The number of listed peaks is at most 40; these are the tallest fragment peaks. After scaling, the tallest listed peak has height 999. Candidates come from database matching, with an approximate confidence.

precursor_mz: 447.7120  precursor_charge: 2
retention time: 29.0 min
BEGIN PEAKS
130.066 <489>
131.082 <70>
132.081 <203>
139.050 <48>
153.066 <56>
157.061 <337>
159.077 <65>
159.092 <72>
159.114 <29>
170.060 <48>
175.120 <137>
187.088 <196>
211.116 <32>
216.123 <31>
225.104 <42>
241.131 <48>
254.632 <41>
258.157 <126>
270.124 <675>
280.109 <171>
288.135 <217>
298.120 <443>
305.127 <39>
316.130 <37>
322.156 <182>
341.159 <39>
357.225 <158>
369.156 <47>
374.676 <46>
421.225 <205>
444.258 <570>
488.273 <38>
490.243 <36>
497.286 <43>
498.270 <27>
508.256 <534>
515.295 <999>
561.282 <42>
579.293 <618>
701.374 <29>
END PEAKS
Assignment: EWASVM[+15.9949]R, 99%
Modifications: oxidation on M6
Chemical formula: C38H59N11O12S
Precursor error: +3.2 ppm
Explained intensity: 63%
Bond coverage: 5 of 6
Observed mass: 893.409 Da
Residues the ladder does not order: E1-W2
Peak labels: imm W 159.092, y1 175.120, y4(2+) 254.632, y2-64 258.157, a2 288.135, b2-18 298.120, y2-17 305.127, b2 316.130, y2 322.156, y3-64 357.225, b3-18 369.156, y6-17(2+) 374.676, y3 421.225, y4-64 444.258, y4-18 490.243, y4 508.256, y5-64 515.295, y5-18 561.282, y5 579.293, y6-64 701.374

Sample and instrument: The specimen is from Homo sapiens. Proteolytic enzyme: trypsin. Instrument: LTQ Orbitrap; fragmentation: HCD.